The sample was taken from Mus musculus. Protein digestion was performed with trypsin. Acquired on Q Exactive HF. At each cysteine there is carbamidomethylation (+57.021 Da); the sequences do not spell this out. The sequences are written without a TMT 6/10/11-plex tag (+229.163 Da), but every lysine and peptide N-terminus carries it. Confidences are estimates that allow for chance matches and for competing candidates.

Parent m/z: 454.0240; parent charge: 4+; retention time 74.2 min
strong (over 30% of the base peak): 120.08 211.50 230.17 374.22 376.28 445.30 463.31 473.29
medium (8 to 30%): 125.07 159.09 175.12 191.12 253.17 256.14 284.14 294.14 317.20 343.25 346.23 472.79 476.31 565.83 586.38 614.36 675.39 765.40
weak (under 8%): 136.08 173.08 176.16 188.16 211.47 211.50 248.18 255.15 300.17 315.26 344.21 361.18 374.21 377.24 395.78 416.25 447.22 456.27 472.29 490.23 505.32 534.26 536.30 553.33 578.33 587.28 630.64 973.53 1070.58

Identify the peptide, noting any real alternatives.
* SGVLPWLRPDSK, probability 99%

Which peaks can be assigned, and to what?
- 159.09: imm. W
- 230.17: cleaved tag
- 256.14: int(PW-CO)
- 284.14: int(PW)
- 300.17: int(WL)
- 317.20: b1
- 346.23: a2
- 374.22: b2
- 376.28: y1
- 416.25: y5 2+
- 445.30: a3
- 456.27: int(WLR)
- 463.31: y2
- 472.79: y6 2+
- 473.29: b3
- 553.33: int(PWLR)
- 565.83: y7 2+
- 578.33: y3
- 586.38: b4
- 614.36: y8 2+
- 675.39: y4
- 765.40: int(PWLRPD)

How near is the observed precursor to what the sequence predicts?
Compared with the calculated m/z (454.0239), the error amounts to +0.3 ppm.